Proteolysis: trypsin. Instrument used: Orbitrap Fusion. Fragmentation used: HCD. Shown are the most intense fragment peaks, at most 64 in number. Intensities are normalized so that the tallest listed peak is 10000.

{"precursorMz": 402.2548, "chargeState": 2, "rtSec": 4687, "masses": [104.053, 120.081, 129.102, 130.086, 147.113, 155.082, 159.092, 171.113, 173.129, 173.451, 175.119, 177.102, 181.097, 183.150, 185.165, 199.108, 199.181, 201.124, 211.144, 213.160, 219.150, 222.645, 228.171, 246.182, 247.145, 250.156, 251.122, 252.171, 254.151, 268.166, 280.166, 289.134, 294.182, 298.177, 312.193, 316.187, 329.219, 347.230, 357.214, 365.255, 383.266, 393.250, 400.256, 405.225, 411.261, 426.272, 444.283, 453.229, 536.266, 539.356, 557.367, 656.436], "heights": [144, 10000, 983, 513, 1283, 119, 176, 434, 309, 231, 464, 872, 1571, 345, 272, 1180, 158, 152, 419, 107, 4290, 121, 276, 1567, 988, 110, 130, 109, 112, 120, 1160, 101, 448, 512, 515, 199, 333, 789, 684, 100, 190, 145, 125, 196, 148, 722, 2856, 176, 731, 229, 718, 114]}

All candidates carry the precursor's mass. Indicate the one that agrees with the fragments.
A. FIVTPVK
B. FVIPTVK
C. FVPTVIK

B fits best. Count of matched b and y ions: 5 for A, 8 for B and 4 for C.

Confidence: 0.99
Peak identities: 120.081 (imm(F)); 219.150 (a2); 444.283 (y4); 181.097 (int(PT-H2O)); 246.182 (y2); 147.113 (y1); 199.108 (int(PT)); 280.166 (int(PTV-H2O)); 247.145 (b2); 129.102 (y1-H2O); 347.230 (y3); 426.272 (y4-H2O); 557.367 (y5); 312.193 (int(IPT)); 130.086 (y1-NH3); 298.177 (int(PTV)); 294.182 (int(IPT-H2O)); 171.113 (int(PT-CO)); 211.144 (int(IP)); 183.150 (int(IP-CO)); 329.219 (y3-H2O); 173.129 (int(TV-CO)); 228.171 (y2-H2O); 185.165 (int(VI-CO)); 539.356 (y5-H2O); 201.124 (int(TV)); 411.261 (int(VIPT)); 393.250 (parent-H2O++); 222.645 (y4++); 656.436 (y6); 213.160 (int(VI))